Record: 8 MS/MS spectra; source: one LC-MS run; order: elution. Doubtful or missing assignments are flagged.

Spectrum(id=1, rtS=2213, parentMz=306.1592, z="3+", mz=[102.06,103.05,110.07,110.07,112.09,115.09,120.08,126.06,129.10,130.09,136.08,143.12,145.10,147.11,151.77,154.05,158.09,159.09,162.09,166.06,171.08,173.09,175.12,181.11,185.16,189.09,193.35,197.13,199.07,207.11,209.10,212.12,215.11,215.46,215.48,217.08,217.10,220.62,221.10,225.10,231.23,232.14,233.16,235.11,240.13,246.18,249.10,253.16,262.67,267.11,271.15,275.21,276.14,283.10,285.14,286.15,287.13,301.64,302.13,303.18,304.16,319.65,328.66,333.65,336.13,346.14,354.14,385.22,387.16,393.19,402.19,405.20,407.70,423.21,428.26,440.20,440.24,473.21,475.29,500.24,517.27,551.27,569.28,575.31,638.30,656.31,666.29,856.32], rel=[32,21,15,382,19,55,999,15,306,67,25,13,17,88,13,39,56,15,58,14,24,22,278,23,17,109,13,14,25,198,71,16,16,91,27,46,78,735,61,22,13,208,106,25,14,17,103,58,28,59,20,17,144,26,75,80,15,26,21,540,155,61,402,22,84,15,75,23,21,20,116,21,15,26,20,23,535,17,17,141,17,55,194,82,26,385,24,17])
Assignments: 175.12 [y1 +R], 232.14 [y2 +G], 303.18 [y3 +A], 440.24 [y4 +H], 220.62 [y4 2+], 569.28 [y5 +E], 285.14 [y5 2+], 656.31 [y6 +S], 328.66 [y6 2+], 402.19 [y7 2+ +F], 158.09 [y1-NH3], 215.11 [y2-NH3], 286.15 [y3-NH3], 423.21 [y4-NH3], 551.27 [y5-H2O], 276.14 [y5-H2O 2+], 638.30 [y6-H2O], 319.65 [y6-H2O 2+], 393.19 [y7-H2O 2+], 233.16 [a2], 181.11 [int. HA-CO], 189.09 [int. SE-CO], 199.07 [int. SE-H2O], 207.11 [int. FS-CO], 209.10 [int. HA], 217.08 [int. SE], 217.10 [int. FS-H2O], 235.11 [int. FS], 249.10 [int. EH-H2O], 267.11 [int. EH], 336.13 [int. SEH-H2O], 354.14 [int. SEH], 102.06 [imm(E)], 110.07 [imm(H)], 112.09 [imm(R-NH3)], 120.08 [imm(F)]
Candidate peptides:
* IFSEHAGR: 0.99
Modified residues: none
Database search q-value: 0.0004

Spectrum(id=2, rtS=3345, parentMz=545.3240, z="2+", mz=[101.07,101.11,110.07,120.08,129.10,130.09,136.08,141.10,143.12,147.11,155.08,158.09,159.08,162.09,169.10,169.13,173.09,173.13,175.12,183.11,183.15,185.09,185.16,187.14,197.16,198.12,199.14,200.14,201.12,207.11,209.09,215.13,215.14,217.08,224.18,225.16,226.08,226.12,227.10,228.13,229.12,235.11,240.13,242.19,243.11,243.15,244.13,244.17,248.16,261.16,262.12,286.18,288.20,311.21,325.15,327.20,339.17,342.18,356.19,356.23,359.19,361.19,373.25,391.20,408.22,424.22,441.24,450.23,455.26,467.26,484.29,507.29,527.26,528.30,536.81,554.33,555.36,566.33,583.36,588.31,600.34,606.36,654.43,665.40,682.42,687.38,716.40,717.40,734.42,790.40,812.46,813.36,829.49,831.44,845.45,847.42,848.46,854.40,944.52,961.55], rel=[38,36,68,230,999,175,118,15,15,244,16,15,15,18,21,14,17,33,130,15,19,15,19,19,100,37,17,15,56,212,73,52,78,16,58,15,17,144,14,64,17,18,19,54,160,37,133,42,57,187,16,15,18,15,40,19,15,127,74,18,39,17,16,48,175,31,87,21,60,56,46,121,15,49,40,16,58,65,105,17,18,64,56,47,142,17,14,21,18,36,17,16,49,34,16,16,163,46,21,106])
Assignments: 147.11 [y1 +K], 261.16 [y2 +N], 408.22 [y3 +F], 507.29 [y4 +V], 606.36 [y5 +V], 734.42 [y6 +Q], 848.46 [y7 +N], 961.55 [y8 +L], 242.19 [b2 +KL], 356.23 [b3 +N], 484.29 [b4 +Q], 583.36 [b5 +V], 682.42 [b6 +V], 829.49 [b7 +F], 129.10 [y1-H2O], 130.09 [y1-NH3], 243.15 [y2-H2O], 244.13 [y2-NH3], 391.20 [y3-NH3], 717.40 [y6-NH3], 831.44 [y7-NH3], 944.52 [y8-NH3], 224.18 [b2-H2O], 225.16 [b2-NH3], 467.26 [b4-NH3], 566.33 [b5-NH3], 665.40 [b6-NH3], 812.46 [b7-NH3], 101.11 [a1], 555.36 [a5], 654.43 [a6], 536.81 [precursor-NH3 2+], 327.20 [int. QVV], 342.18 [int. NQV], 356.19 [int. LNQ], 361.19 [int. VFN], 441.24 [int. NQVV], 455.26 [int. LNQV], 101.07 [imm(Q)], 120.08 [imm(F)]
Candidate peptides:
* KLNQVVFNK: 0.99
Modified residues: none
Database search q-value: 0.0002

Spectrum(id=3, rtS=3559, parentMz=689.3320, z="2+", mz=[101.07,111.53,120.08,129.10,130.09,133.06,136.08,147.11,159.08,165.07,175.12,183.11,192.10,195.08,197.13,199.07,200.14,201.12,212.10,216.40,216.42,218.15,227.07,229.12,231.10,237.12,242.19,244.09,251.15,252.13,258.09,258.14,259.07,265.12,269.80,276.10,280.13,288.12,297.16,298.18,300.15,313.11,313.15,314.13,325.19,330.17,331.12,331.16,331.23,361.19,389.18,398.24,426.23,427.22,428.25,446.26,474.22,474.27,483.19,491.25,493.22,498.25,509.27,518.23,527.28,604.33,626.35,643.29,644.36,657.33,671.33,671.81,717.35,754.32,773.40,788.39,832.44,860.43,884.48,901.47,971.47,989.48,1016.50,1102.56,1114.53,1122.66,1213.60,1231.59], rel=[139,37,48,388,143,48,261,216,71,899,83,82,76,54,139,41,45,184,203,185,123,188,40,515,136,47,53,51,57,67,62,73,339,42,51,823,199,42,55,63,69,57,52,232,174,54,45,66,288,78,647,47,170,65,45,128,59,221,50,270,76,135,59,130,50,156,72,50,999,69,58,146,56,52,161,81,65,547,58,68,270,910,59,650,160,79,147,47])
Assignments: 147.11 [y1 +K], 218.15 [y2 +A], 331.23 [y3 +L], 446.26 [y4 +D], 644.36 [y6 +PT], 773.40 [y7 +E], 860.43 [y8 +S], 989.48 [y9 +E], 1102.56 [y10 +I], 276.10 [b2 +M[Oxidation]Q], 389.18 [b3 +I], 518.23 [b4 +E], 129.10 [y1-H2O], 130.09 [y1-NH3], 200.14 [y2-H2O], 201.12 [y2-NH3], 428.25 [y4-H2O], 626.35 [y6-H2O], 971.47 [y9-H2O], 1213.60 [y11-NH3], 212.10 [b2-CH4SO], 258.09 [b2-H2O], 259.07 [b2-NH3], 325.19 [b3-CH4SO], 361.19 [a3], 657.33 [precursor-CH4SO 2+], 229.12 [int. DL], 300.15 [int. DLA], 314.13 [int. SEP], 330.17 [int. IES], 427.22 [int. PTDL], 498.25 [int. PTDLA], 101.07 [imm(Q)]
Candidate peptides:
* M[Oxidation]QIESEPTDLAK: 0.99
Modified residues: oxidation on M1
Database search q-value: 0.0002

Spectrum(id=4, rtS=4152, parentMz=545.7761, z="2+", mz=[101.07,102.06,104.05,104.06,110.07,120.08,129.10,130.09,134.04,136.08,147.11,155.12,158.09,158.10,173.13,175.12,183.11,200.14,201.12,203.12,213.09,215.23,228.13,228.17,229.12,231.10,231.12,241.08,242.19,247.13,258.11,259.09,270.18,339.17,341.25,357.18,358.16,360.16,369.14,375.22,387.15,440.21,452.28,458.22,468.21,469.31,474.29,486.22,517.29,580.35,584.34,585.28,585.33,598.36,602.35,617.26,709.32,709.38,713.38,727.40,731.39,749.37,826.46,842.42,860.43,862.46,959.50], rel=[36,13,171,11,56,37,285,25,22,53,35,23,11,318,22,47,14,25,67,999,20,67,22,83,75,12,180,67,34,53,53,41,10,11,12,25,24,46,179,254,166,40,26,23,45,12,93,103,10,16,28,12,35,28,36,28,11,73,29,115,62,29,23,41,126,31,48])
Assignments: 134.04 [y1 +D], 247.13 [y2 +L], 375.22 [y3 +K], 474.29 [y4 +V], 602.35 [y5 +Q], 731.39 [y6 +E], 860.43 [y7 +E], 959.50 [y8 +V], 231.12 [b2 +MV], 360.16 [b3 +E], 617.26 [b5 +EQ], 229.12 [y2-H2O], 584.34 [y5-H2O], 585.33 [y5-NH3], 713.38 [y6-H2O], 842.42 [y7-H2O], 203.12 [a2], 200.14 [int. QV-CO], 228.13 [int. QV], 228.17 [int. VK], 231.10 [int. EE-CO], 241.08 [int. EE-H2O], 242.19 [int. KL], 258.11 [int. EQ], 259.09 [int. EE], 339.17 [int. EQV-H2O], 341.25 [int. VKL], 357.18 [int. EQV], 358.16 [int. VEE], 369.14 [int. EEQ-H2O], 387.15 [int. EEQ], 469.31 [int. QVKL], 486.22 [int. VEEQ], 101.07 [imm(Q)], 102.06 [imm(E)], 104.05 [imm(M)]
Candidate peptides:
* MVEEQVKLD: 0.99
Modified residues: none
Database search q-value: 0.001

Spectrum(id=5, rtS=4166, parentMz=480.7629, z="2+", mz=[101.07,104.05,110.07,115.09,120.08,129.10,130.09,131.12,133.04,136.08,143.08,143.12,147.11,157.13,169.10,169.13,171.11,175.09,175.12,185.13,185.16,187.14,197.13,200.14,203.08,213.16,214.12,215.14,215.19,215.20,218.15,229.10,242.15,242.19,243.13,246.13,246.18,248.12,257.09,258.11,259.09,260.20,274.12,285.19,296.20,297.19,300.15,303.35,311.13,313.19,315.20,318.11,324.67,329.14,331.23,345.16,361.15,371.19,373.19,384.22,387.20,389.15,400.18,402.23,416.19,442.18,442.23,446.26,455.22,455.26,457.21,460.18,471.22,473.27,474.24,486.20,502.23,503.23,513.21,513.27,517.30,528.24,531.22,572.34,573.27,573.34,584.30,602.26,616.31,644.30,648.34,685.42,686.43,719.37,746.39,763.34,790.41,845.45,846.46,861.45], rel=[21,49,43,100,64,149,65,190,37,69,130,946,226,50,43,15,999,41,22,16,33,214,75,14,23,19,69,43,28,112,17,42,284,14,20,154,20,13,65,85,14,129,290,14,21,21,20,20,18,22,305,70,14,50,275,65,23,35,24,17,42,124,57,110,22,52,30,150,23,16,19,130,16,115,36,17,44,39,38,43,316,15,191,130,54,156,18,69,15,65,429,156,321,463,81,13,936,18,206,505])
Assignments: 147.11 [y1 +K], 260.20 [y2 +L], 331.23 [y3 +A], 446.26 [y4 +D], 517.30 [y5 +A], 648.34 [y6 +M], 324.67 [y6 2+], 719.37 [y7 +A], 790.41 [y8 +A], 861.45 [y9 +A], 171.11 [b2 +VA], 242.15 [b3 +A], 313.19 [b4 +A], 129.10 [y1-H2O], 130.09 [y1-NH3], 242.19 [y2-H2O], 143.12 [a2], 285.19 [a4], 115.09 [int. AA-CO], 143.08 [int. AA], 157.13 [int. AL-CO], 175.09 [int. AM-CO], 185.13 [int. AL], 203.08 [int. AM], 214.12 [int. AAA], 258.11 [int. ADA], 300.15 [int. DAL], 318.11 [int. MAD], 345.16 [int. AAAM], 371.19 [int. ADAL], 389.15 [int. AMAD], 104.05 [imm(M)]
Candidate peptides:
* VAAAMADALK: 0.99
Modified residues: none
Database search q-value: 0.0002
Probable co-eluting peptide: IC[Carbamidomethyl]LVASPAK [z=2] - 218.15 [y2], 274.12 [b2], 315.20 [y3], 387.20 [b3], 402.23 [y4], 473.27 [y5], 572.34 [y6], 685.42 [y7], 845.45 [y8]

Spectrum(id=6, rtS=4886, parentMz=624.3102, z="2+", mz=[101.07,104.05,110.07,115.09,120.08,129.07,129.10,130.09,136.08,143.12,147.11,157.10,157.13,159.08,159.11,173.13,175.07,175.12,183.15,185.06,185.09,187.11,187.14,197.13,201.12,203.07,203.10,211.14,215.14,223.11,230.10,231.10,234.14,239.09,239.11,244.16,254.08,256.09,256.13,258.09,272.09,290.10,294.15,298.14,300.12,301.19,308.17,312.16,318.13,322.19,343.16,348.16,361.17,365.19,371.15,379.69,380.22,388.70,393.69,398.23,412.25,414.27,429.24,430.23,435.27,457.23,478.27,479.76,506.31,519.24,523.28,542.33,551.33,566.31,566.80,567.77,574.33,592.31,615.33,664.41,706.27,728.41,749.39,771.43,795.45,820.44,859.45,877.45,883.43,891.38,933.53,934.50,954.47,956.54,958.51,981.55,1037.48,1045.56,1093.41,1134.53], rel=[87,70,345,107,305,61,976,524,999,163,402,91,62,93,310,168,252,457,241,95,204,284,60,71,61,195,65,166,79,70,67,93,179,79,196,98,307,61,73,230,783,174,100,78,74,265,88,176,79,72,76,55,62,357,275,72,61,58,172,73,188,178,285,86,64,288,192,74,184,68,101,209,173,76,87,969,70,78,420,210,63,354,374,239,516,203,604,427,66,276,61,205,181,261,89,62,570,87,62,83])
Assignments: 147.11 [y1 +K], 294.15 [y2 +M[Oxidation]], 365.19 [y3 +A], 478.27 [y4 +L], 615.33 [y5 +H], 308.17 [y5 2+], 728.41 [y6 +L], 859.45 [y7 +M], 430.23 [y7 2+], 958.51 [y8 +V], 479.76 [y8 2+], 1045.56 [y9 +S], 523.28 [y9 2+], 566.80 [y10 2+ +S], 203.07 [b2 +DS], 290.10 [b3 +S], 883.43 [b8], 954.47 [b9 +A], 129.10 [y1-H2O], 130.09 [y1-NH3], 301.19 [y3-CH4SO], 348.16 [y3-NH3], 414.27 [y4-CH4SO], 551.33 [y5-CH4SO], 664.41 [y6-CH4SO], 795.45 [y7-CH4SO], 398.23 [y7-CH4SO 2+], 981.55 [y9-CH4SO], 185.06 [b2-H2O], 272.09 [b3-H2O], 371.15 [b4-H2O], 175.07 [a2], 592.31 [precursor-CH4SO 2+], 322.19 [int. HLA], 435.27 [int. LHLA], 104.05 [imm(M)], 110.07 [imm(H)]
Candidate peptides:
* DSSVMLHLAM[Oxidation]K: 0.99
Modified residues: oxidation on M10
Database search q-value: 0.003

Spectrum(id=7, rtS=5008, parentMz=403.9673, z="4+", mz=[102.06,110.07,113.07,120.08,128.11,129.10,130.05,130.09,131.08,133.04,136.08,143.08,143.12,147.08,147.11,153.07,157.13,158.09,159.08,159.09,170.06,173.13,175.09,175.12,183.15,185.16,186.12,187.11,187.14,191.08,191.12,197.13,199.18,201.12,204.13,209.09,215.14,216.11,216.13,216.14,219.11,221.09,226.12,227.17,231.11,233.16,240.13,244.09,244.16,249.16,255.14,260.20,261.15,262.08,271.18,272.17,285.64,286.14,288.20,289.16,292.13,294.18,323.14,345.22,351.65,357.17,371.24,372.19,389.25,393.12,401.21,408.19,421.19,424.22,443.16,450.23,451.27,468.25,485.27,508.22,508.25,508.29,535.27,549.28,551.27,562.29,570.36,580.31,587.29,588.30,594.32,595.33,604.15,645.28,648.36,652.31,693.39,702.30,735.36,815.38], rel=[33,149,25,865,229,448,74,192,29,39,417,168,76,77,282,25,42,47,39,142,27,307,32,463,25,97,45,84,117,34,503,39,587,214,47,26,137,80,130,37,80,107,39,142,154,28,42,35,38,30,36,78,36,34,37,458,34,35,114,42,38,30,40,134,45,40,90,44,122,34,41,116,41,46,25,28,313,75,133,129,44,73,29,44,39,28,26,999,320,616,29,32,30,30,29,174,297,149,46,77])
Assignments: 147.11 [y1 +K], 204.13 [y2 +G], 421.19 [y4 +GC[Carbamidomethyl]], 508.22 [y5 +S], 645.28 [y6 +H], 323.14 [y6 2+], 702.30 [y7 +G], 351.65 [y7 2+], 815.38 [y8 +I], 408.19 [y8 2+], 508.25 [y10 2+ +SI], 372.19 [b3 +KNE], 485.27 [b4 +I], 129.10 [y1-H2O], 130.09 [y1-NH3], 186.12 [y2-H2O], 187.11 [y2-NH3], 226.12 [b2-NH3], 113.07 [b2-H2O 2+], 468.25 [b4-NH3], 102.06 [imm(E)], 110.07 [imm(H)], 133.04 [imm(C(cam))]
Candidate peptides:
* KNEIISIIGHSGC[Carbamidomethyl]GK: 0.90
Modified residues: carbamidomethylation on C13
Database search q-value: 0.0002

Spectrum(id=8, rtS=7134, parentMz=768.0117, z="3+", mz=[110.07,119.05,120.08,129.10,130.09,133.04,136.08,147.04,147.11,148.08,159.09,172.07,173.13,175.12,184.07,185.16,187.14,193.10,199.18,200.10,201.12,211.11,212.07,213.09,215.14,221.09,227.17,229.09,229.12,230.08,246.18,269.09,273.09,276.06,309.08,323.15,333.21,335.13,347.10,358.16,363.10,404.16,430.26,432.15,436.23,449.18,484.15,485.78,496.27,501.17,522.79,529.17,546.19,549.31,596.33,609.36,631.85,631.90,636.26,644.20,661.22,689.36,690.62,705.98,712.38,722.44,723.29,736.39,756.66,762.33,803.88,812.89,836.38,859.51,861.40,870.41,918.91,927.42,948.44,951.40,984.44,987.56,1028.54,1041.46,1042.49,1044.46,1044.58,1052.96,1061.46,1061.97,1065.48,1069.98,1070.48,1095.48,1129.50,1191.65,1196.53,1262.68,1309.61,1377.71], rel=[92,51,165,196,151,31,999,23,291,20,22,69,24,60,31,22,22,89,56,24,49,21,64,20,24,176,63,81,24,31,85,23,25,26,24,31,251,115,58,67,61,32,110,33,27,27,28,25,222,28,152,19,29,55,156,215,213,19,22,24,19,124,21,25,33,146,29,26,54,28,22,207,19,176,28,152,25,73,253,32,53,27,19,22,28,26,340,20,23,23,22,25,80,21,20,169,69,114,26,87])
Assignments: 147.11 [y1 +K], 246.18 [y2 +V], 333.21 [y3 +S], 496.27 [y4 +Y], 609.36 [y5 +L], 722.44 [y6 +L], 859.51 [y7 +H], 430.26 [y7 2+], 987.56 [y8 +Q], 1044.58 [y9 +G], 522.79 [y9 2+], 1191.65 [y10 +F], 596.33 [y10 2+], 1262.68 [y11 +A], 631.85 [y11 2+], 1377.71 [y12 +D], 689.36 [y12 2+], 812.89 [y14 2+ +SC[Carbamidomethyl]], 870.41 [y15 2+ +D], 927.42 [y16 2+ +N], 984.44 [y17 2+ +N], 1069.98 [y19 2+ +GN], 221.09 [b2 +YG], 335.13 [b3 +N], 449.18 [b4 +N], 129.10 [y1-H2O], 130.09 [y1-NH3], 803.88 [y14-H2O 2+], 861.40 [y15-H2O 2+], 918.91 [y16-NH3 2+], 1061.46 [y19-NH3 2+], 432.15 [b4-NH3], 546.19 [b5-NH3], 661.22 [b6-NH3], 193.10 [a2], 762.33 [precursor-NH3 3+], 172.07 [int. GN], 199.18 [int. LL-CO], 227.17 [int. LL], 229.09 [int. NN], 230.08 [int. ND], 276.06 [int. C[Carbamidomethyl]D], 323.15 [int. GQH], 347.10 [int. C[Carbamidomethyl]DA], 363.10 [int. DSC[Carbamidomethyl]], 436.23 [int. GQHL], 110.07 [imm(H)], 120.08 [imm(F)], 133.04 [imm(C(cam))], 136.08 [imm(Y)]
Candidate peptides:
* YGNNNDSC[Carbamidomethyl]DAFGQHLLYSVK: 0.50
* YGNNNDSC[Carbamidomethyl]DAFGQHILYSVK: 0.50
The sequence fits with Ile and with Leu.

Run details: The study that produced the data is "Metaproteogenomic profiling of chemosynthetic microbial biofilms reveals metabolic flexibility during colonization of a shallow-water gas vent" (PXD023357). Conditions of this sample: organism: microbial mat metagenome (Epsilon- and Gammaproteobacteria); material: filamentous microbial biofilm; setting: shallow-water marine gas vent, about 3 m depth; extract: total protein, Laemmli buffer and urea, in-gel trypsin digest; method: label-free nanoLC-MS/MS, C18, Q Exactive HF, data-dependent acquisition. The digesting enzyme was trypsin.